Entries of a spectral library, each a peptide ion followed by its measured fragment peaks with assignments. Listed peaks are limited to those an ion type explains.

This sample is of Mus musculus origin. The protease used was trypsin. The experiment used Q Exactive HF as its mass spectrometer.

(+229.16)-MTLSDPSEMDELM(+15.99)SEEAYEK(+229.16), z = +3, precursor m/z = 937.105
102.056 12 immonium E
104.053 7 immonium M
136.076 12 immonium Y
167.082 9 internal-PS-18
185.092 7 internal-PS
217.082 8 internal-SE
230.171 72 intact tag
245.077 12 internal-DE
247.075 6 internal-MD
296.124 7 internal-PSE-18
314.135 6 internal-PSE
361.211 12 b1
376.118 6 internal-EMD
376.276 57 y1
462.259 16 b2
487.308 6 y2-18
505.319 33 y2
560.203 8 internal-PSEMD
575.343 16 b3
662.376 15 b4
668.384 30 y3
739.421 22 y4
759.392 7 b5-18
777.403 100 b5
850.451 6 y5-18
868.461 14 y5
943.478 9 b7-18
961.487 11 b7
997.501 6 y6
1084.538 12 y7
1090.529 18 b8
1167.574 7 y8-64
1336.597 6 b10
Confidence: good
Runners-up: (+229.16)-MTLSDPSEM(+15.99)DELMSEEAYEK(+229.16) - speculative

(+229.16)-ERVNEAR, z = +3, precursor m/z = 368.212
102.056 27 immonium E
112.087 29 immonium R-17
157.108 3 y1-18
158.093 39 y1-17
175.119 100 y1
229.130 14 y2-17
230.171 82 intact tag
246.156 73 y2
258.161 13 b2^2+
331.217 8 a1
357.189 10 y3-18
359.212 26 b1
364.716 20 b4^2+
372.710 9 y6^2+
375.199 15 y3
429.238 17 b5^2+
472.215 12 y4-17
489.242 28 y4
498.289 43 b2-17
588.311 17 y5
597.356 9 b3-17
711.402 8 b4-17
Confidence: firm

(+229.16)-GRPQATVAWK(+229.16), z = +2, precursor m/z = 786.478
159.092 9 immonium W
226.119 8 internal-PQ
230.170 100 intact tag
287.192 10 b1
297.156 8 internal-PQA
376.276 50 y1
398.205 5 internal-PQAT
415.298 5 a2
426.267 26 b2-17
443.293 42 b2
470.284 5 b7^2+
562.356 35 y2
633.393 33 y3
651.379 12 b4-17
668.405 5 b4
722.416 16 b5-17
732.462 11 y4
777.465 7 p-18^2+
777.963 72 p-17^2+
823.464 28 b6-17
833.510 10 y5
840.491 5 b6
904.541 11 y6
911.565 13 a7
922.532 23 b7-17
939.559 6 b7
982.602 16 a8
993.569 24 b8-17
1010.597 12 b8
1129.660 29 y8
1168.682 23 a9
1179.648 7 b9-17
1196.677 8 b9
Confidence: firm

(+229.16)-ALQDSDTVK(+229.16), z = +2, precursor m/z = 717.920
101.072 3 immonium Q
230.171 100 intact tag
242.150 2 internal-LQ
244.093 2 internal-QD
273.213 25 a1
301.208 49 b1
357.178 2 internal-LQD
376.276 42 y1
386.297 9 a2
414.292 24 b2
475.345 10 y2
514.357 5 a3
542.352 12 b3
576.393 24 y3
657.378 30 b4
691.419 3 y4
744.411 4 b5
760.442 2 y5-18
778.453 15 y5
859.438 26 b6
893.482 8 y6
932.489 3 a7
942.479 4 b7-18
960.486 9 b7
1004.518 3 y7-17
1021.539 4 y7
1031.561 2 a8
1041.545 2 b8-18
1059.553 3 b8
1134.626 5 y8
Confidence: firm

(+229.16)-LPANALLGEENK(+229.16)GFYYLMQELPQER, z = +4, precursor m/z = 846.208
101.072 9 immonium Q
104.053 14 immonium M
120.081 14 immonium F
136.076 57 immonium Y
158.093 6 y1-17
175.119 31 y1
226.119 22 internal-PQ
230.171 73 intact tag
240.099 5 internal-QE-18
258.109 13 internal-QE
260.107 11 internal-MQ
265.140 6 y4^2+
283.141 8 internal-PAN
304.162 6 y2
315.260 25 a1
343.255 61 b1
354.179 9 internal-PANA
355.161 11 internal-PQE
389.150 7 internal-MQE
432.221 5 y3
511.345 16 b3
512.247 26 y4-17
529.274 83 y4
625.388 71 b4
642.359 45 y5
668.432 15 a5
696.426 100 b5
753.387 8 y6-18
771.401 28 y6
781.515 6 a6
809.510 56 b6
855.007 7 b12^2+
882.434 11 y7-17
883.517 10 b13^2+
899.460 28 y7
922.594 13 b7
957.051 15 b14^2+
1030.499 29 y8
1038.582 12 b15^2+
1120.117 6 b16^2+
1120.617 9 b16^2+ M+1
1143.585 11 y9
1306.646 6 y10
Confidence: firm